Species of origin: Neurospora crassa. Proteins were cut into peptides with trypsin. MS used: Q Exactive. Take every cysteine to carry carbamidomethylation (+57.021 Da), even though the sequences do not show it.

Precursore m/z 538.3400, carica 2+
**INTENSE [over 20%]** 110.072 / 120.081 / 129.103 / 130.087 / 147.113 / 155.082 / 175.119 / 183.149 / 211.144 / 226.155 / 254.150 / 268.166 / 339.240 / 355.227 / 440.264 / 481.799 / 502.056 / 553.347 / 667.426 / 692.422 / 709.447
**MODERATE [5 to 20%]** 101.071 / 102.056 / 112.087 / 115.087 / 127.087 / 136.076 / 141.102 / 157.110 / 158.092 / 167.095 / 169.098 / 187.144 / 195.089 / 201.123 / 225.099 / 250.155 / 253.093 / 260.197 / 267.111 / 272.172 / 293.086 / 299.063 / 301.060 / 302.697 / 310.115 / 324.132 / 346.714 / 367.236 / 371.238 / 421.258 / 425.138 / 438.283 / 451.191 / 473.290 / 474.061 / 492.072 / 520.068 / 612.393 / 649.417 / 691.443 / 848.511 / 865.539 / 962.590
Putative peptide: LPGVPALRPR [secure, 99%]
Formula: C49H86N16O11 | From protein: 60S ribosomal protein L34 (NCU07857, Q7RVY8) | Protein positions: 52-61 | Protein's organism: Neurospora crassa | Precursor neutral mass: 1074.665 Da | Residues whose order the peaks leave open: A6-R8
Ions assigned:
y6 709.447
y9++ 481.799
y6++ 355.227
b3 268.166
a4 339.240
y6-NH3 692.422
internal PGV 254.150
y1 175.119
a2 183.149
b2 211.144
y2 272.172
y8 865.539
imm R-NH3 112.087
internal PALR 438.283
b4 367.236
y8-NH3 848.511
y6-NH3++ 346.714
y1-H2O 157.110
b3-H2O 250.155
y9-NH3++ 473.290
y1-NH3 158.092
y5 612.393
y9 962.590